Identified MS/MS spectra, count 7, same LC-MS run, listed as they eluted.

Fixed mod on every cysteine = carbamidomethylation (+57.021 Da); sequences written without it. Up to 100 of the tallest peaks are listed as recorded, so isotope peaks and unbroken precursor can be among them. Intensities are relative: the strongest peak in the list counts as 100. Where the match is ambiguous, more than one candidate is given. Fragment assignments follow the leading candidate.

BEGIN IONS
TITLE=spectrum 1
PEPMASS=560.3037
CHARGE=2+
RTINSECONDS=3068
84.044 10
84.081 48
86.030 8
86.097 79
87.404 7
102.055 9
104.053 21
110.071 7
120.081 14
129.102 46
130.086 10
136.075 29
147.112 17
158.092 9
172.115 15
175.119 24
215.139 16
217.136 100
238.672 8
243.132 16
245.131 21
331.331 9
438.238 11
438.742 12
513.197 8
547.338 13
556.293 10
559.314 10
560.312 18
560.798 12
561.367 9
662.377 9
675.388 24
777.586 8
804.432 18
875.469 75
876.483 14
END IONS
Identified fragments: {"175.119": "y1 +R", "547.338": "y4 +IMK", "675.388": "y5 +Q", "804.432": "y6 +E", "875.469": "y7 +A", "438.238": "y7++", "245.131": "b2 +MI", "158.092": "y1-NH3", "217.136": "a2", "84.044": "immonium E-H2O", "84.081": "immonium K-NH3", "86.097": "immonium L/I", "102.055": "immonium E", "104.053": "immonium M"}
Possible peptides:
#1 MIAEQIMKR - 0.99
Formula: C47H86N14O13S2; Intensity explained: 60%; Observed mass: 1118.593 Da

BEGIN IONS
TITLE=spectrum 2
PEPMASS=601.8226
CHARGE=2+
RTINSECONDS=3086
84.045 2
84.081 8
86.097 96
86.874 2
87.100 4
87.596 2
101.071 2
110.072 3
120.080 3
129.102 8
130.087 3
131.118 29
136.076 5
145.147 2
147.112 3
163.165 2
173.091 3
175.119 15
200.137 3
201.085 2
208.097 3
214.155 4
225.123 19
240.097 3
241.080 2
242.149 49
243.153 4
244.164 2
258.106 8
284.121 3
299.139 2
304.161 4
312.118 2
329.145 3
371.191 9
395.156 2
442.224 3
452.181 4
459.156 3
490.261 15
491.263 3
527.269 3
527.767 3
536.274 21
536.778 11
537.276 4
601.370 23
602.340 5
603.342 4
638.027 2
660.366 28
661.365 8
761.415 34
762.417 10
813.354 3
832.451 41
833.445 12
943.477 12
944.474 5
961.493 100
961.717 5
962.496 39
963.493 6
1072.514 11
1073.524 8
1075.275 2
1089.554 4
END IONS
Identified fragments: {"175.119": "y1 +R", "304.161": "y2 +E", "490.261": "y4 +SV", "660.366": "y6 +GL", "761.415": "y7 +T", "832.451": "y8 +A", "961.493": "y9 +E", "1089.554": "y10 +Q", "242.149": "b2 +IQ", "371.191": "b3 +E", "943.477": "y9-H2O", "536.274": "y10-H2O++", "225.123": "b2-NH3", "214.155": "a2", "173.091": "int(AT)", "201.085": "int(EA)", "240.097": "int(QE-H2O)", "258.106": "int(QE)", "329.145": "int(QEA)", "84.045": "immonium E-H2O", "86.097": "immonium L/I", "101.071": "immonium Q", "87.100": "immonium L/I M+1", "243.153": "b2 M+1", "491.263": "y4 M+1", "536.778": "y10-H2O++ M+1", "537.276": "y10-H2O++ M+2", "661.365": "y6 M+1", "762.417": "y7 M+1", "944.474": "y9-H2O M+1", "962.496": "y9 M+1", "963.493": "y9 M+2"}
Possible peptides:
#1 IQEATGLSVER - 0.99
Formula: C50H87N15O19; Intensity explained: 76%; Observed mass: 1201.631 Da

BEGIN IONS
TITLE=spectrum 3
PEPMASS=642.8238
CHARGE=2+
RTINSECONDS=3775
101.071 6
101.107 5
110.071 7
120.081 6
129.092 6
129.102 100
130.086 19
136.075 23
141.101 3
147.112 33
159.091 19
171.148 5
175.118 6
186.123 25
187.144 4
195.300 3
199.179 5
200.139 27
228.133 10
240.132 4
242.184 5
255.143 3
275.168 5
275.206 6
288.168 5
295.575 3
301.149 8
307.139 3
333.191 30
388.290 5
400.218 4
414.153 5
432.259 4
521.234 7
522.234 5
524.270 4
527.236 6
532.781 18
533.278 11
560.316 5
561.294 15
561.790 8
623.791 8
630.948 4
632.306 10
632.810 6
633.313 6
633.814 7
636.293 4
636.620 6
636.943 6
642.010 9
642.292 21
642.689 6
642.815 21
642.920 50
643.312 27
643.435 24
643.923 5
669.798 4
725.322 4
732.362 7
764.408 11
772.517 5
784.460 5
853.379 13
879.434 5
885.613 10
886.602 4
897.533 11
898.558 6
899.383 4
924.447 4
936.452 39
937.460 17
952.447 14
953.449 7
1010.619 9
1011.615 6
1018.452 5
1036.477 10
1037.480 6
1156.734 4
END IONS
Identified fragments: {"147.112": "y1 +K", "333.191": "y2 +W", "432.259": "y3 +V", "560.316": "y5 +GA", "764.408": "y7 +GF", "879.434": "y8 +D", "936.452": "y9 +G", "532.781": "y10++ +K", "561.294": "y11++ +G", "521.234": "b5", "725.322": "b7 +GF", "853.379": "b9 +GA", "952.447": "b10 +V", "129.102": "y1-H2O", "130.086": "y1-NH3", "524.270": "y10-NH3++", "633.814": "precursor-H2O++", "228.133": "int(GAV)", "101.107": "immonium K", "120.081": "immonium F", "136.075": "immonium Y", "159.091": "immonium W", "522.234": "b5 M+1", "533.278": "y10++ M+1", "561.790": "y11++ M+1", "937.460": "y9 M+1", "953.449": "b10 M+1"}
Possible peptides:
#1 YGKGDGFGAVWK - 0.99
Formula: C61H85N15O16; Intensity explained: 48%; Observed mass: 1283.633 Da
Looks chimeric with: KGDVLGTLILKK (2+), giving b2 186.123, y2 275.206, b3 301.149, y3 388.290, b4 400.218, b8 784.460, y8 885.613, b9 897.533, b10 1010.619, y11 1156.734

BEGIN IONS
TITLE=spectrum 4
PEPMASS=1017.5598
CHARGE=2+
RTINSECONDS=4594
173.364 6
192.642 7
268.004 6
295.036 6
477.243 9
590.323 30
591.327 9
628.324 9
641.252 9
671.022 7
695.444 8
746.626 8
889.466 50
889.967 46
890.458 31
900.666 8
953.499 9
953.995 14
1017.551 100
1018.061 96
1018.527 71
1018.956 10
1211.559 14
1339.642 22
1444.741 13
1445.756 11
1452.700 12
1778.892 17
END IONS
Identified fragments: {"477.243": "y5", "590.323": "y6 +I", "1211.559": "y11", "1339.642": "y12 +K", "889.466": "y16++", "953.499": "y17++ +K", "695.444": "b6", "1017.551": "precursor++", "591.327": "y6 M+1", "889.967": "y16++ M+1", "953.995": "y17++ M+1", "1018.061": "precursor++ M+1"}
Possible peptides:
#1 KKPVEIKDMFIDIGASSR - 0.90
Formula: C90H152N24O27S; Intensity explained: 64%; Observed mass: 2033.105 Da

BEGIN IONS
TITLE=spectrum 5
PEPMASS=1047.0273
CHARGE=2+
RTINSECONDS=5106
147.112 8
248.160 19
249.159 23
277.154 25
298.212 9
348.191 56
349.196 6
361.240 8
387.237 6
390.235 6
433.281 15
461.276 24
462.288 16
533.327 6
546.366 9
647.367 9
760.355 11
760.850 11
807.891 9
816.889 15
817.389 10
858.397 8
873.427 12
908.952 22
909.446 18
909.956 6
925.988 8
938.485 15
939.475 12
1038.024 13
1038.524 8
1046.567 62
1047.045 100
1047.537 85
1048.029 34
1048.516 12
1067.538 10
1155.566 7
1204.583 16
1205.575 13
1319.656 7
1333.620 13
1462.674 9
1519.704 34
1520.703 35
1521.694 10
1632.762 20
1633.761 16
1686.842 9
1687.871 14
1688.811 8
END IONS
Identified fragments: {"147.112": "y1 +K", "248.160": "y2 +T", "361.240": "y3 +L", "462.288": "y4 +T", "533.327": "y5 +A", "647.367": "y6 +N", "938.485": "y8 +YQ", "1067.538": "y9 +E", "1204.583": "y10 +H", "1333.620": "y11 +E", "1462.674": "y12 +E", "1519.704": "y13 +G", "760.355": "y13++", "1632.762": "y14 +L", "816.889": "y14++", "873.427": "y15++ +L", "908.952": "y16++ +A", "277.154": "b2 +YI", "348.191": "b3 +A", "461.276": "b4 +L", "1155.566": "b10", "807.891": "b14-NH3++", "858.397": "b15-NH3++", "249.159": "a2", "433.281": "a4", "1038.024": "precursor-H2O++", "298.212": "int(IAL)", "349.196": "b3 M+1", "760.850": "y13++ M+1", "817.389": "y14++ M+1", "909.446": "y16++ M+1", "909.956": "y16++ M+2", "1038.524": "precursor-H2O++ M+1", "1520.703": "y13 M+1", "1521.694": "y13 M+2", "1633.761": "y14 M+1"}
Possible peptides:
#1 YIALLGEEHEYQNATLTK - 0.99
Formula: C94H145N23O31; Intensity explained: 59%; Observed mass: 2092.040 Da

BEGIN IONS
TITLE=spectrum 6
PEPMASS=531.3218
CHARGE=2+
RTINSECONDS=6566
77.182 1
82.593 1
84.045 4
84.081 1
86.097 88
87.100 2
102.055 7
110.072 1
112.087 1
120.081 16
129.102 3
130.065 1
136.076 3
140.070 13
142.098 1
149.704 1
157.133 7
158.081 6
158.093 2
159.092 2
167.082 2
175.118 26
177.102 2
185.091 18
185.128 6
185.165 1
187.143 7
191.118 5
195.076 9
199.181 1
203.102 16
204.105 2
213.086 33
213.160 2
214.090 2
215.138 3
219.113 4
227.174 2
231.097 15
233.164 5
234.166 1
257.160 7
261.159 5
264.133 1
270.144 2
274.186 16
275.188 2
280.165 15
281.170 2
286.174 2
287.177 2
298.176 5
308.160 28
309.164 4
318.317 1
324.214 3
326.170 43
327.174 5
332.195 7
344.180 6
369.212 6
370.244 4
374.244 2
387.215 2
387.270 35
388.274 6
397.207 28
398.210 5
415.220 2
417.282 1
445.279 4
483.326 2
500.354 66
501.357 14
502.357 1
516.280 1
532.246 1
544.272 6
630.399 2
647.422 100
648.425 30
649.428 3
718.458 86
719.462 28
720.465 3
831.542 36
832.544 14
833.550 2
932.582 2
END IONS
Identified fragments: {"175.118": "y1 +R", "274.186": "y2 +V", "387.270": "y3 +I", "500.354": "y4 +L", "647.422": "y5 +F", "324.214": "y5++", "718.458": "y6 +A", "831.542": "y7 +L", "932.582": "y8 +T", "231.097": "b2 +ET", "344.180": "b3 +L", "415.220": "b4 +A", "158.093": "y1-NH3", "257.160": "y2-NH3", "370.244": "y3-NH3", "483.326": "y4-NH3", "630.399": "y5-NH3", "213.086": "b2-H2O", "326.170": "b3-H2O", "397.207": "b4-H2O", "544.272": "b5-H2O", "102.055": "a1", "203.102": "a2", "157.133": "int(LA-CO)", "185.128": "int(LA)", "185.165": "int(IV-CO)", "187.143": "int(TL-CO)", "191.118": "int(AF-CO)", "199.181": "int(LI-CO)", "213.160": "int(IV)", "215.138": "int(TL)", "219.113": "int(AF)", "227.174": "int(LI)", "233.164": "int(FL-CO)", "261.159": "int(FL)", "286.174": "int(TLA)", "332.195": "int(LAF)", "374.244": "int(FLI)", "445.279": "int(LAFL)", "84.045": "immonium E-H2O", "86.097": "immonium L/I", "112.087": "immonium R-NH3", "120.081": "immonium F", "87.100": "immonium L/I M+1", "204.105": "a2 M+1", "214.090": "b2-H2O M+1", "234.166": "int(FL-CO) M+1", "275.188": "y2 M+1", "327.174": "b3-H2O M+1", "388.274": "y3 M+1", "398.210": "b4-H2O M+1", "501.357": "y4 M+1", "502.357": "y4 M+2", "648.425": "y5 M+1", "649.428": "y5 M+2", "719.462": "y6 M+1", "720.465": "y6 M+2", "832.544": "y7 M+1", "833.550": "y7 M+2"}
Possible peptides:
#1 ETLAFLIVR - 0.99
Formula: C50H84N12O13; Intensity explained: 86%; Observed mass: 1060.629 Da

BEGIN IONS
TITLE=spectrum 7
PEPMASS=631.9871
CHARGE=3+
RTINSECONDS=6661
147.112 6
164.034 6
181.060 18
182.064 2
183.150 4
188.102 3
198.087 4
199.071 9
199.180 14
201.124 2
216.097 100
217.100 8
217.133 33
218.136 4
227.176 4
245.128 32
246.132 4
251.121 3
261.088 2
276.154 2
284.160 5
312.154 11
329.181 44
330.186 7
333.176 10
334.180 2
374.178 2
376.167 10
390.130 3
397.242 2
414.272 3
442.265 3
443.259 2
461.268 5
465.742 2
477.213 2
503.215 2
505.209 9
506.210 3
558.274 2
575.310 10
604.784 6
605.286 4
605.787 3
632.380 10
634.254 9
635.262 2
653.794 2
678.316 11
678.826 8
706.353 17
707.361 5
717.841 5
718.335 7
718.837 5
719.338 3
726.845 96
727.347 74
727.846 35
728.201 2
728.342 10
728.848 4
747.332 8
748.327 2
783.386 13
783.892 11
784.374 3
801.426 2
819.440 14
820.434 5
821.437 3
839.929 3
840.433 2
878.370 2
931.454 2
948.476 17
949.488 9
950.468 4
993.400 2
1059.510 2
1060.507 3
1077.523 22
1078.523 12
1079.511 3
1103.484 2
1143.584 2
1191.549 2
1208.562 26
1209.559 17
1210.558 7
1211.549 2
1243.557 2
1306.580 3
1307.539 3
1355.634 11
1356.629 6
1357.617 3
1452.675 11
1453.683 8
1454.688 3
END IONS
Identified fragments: {"147.112": "y1 +K", "276.154": "y2 +E", "333.176": "y3 +G", "461.268": "y4 +K", "575.310": "y5 +N", "706.353": "y6 +M", "819.440": "y7 +L", "948.476": "y8 +E", "1077.523": "y9 +E", "1208.562": "y10 +M", "604.784": "y10++", "1355.634": "y11 +F", "678.316": "y11++", "1452.675": "y12 +P", "726.845": "y12++", "783.386": "y13++ +I", "839.929": "y14++ +L", "216.097": "b2 +SQ", "329.181": "b3 +L", "442.265": "b4 +I", "443.259": "y4-H2O", "801.426": "y7-H2O", "931.454": "y8-NH3", "465.742": "y8-H2O++", "1059.510": "y9-H2O", "717.841": "y12-H2O++", "718.335": "y12-NH3++", "198.087": "b2-H2O", "199.071": "b2-NH3", "312.154": "b3-NH3", "188.102": "a2", "414.272": "a4", "199.180": "int(LI-CO)", "217.133": "int(PF-CO)", "227.176": "int(LI)", "245.128": "int(PF)", "261.088": "int(ME)", "376.167": "int(PFM)", "390.130": "int(MEE)", "503.215": "int(MEEL)", "505.209": "int(PFME)", "634.254": "int(PFMEE)", "747.332": "int(PFMEEL)", "217.100": "b2 M+1", "218.136": "int(PF-CO) M+1", "246.132": "int(PF) M+1", "330.186": "b3 M+1", "334.180": "y3 M+1", "506.210": "int(PFME) M+1", "605.286": "y10++ M+1", "605.787": "y10++ M+2", "635.262": "int(PFMEE) M+1", "707.361": "y6 M+1", "718.837": "y12-NH3++ M+1", "719.338": "y12-NH3++ M+2", "727.347": "y12++ M+1", "727.846": "y12++ M+2", "728.342": "y12++ M+3", "783.892": "y13++ M+1", "840.433": "y14++ M+1", "949.488": "y8 M+1", "1078.523": "y9 M+1", "1209.559": "y10 M+1", "1210.558": "y10 M+2", "1356.629": "y11 M+1", "1453.683": "y12 M+1", "1454.688": "y12 M+2"}
Possible peptides:
#1 SQLIPFMEELMNKGEK - 0.99
Formula: C83H136N20O26S2; Intensity explained: 88%; Observed mass: 1892.939 Da

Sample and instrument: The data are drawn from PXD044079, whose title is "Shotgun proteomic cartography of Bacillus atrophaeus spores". The sample under study is from Bacillus atrophaeus ATCC 9372. Experimental condition: strain: ATCC 9372; material: spores; extract: SDS-PAGE single band, trypsin digest. Peptides were generated by digestion with trypsin. Spectra were acquired on Q Exactive HF.